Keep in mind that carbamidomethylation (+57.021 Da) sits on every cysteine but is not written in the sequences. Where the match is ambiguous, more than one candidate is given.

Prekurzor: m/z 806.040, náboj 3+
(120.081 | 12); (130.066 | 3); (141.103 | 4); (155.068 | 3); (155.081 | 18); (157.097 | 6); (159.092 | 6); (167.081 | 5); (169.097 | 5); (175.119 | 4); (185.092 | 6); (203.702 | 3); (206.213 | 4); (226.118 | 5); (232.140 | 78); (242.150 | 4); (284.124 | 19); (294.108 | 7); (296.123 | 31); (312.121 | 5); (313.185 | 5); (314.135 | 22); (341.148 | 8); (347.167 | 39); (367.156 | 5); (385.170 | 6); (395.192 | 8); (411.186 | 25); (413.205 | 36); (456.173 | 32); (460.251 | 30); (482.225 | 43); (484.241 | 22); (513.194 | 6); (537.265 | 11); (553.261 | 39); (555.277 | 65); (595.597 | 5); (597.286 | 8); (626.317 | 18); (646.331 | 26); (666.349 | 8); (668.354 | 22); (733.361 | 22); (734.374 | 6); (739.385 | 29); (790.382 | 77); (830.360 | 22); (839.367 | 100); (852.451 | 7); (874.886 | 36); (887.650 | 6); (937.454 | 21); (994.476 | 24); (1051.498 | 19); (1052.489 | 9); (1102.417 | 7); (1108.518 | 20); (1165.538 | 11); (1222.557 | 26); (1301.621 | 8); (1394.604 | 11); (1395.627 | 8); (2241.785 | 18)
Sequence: PSEVAAIAPGEGDGGGGGFGSWLDGR - 99%
Theoretical neutral mass: 2415.1091 Da | Bonds covered: 21 of 25 | Protein match: Coiled-coil domain-containing protein 43 (CCDC43, Q96MW1) | Protein positions: 4-29 | Order not fixed by the main ion series: P1-S2, P9-E11, G12-D13
Fragment matches: 175.119 (y1), 232.140 (y2), 347.167 (y3), 460.251 (y4), 646.331 (y5), 733.361 (y6), 790.382 (y7), 937.454 (y8), 994.476 (y9), 1051.498 (y10), 1108.518 (y11), 1165.538 (y12), 1222.557 (y13), 1394.604 (y15), 839.367 (y18²⁺), 874.886 (y19²⁺), 185.092 (b2), 314.135 (b3), 413.205 (b4), 484.241 (b5), 555.277 (b6), 668.354 (b7), 830.360 (y18-H2O²⁺), 167.081 (b2-H2O), 296.123 (b3-H2O), 395.192 (b4-H2O), 537.265 (b6-H2O), 157.097 (a2), 141.103 (internal-AP-CO), 155.081 (internal-PG), 169.097 (internal-AP), 226.118 (internal-APG), 242.150 (internal-VAA), 284.124 (internal-PGE), 341.148 (internal-PGEG), 456.173 (internal-PGEGD), 513.194 (internal-PGEGDG), 120.081 (imm F), 159.092 (imm W)

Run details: The sample was obtained from Homo sapiens. Acquired with HCD fragmentation.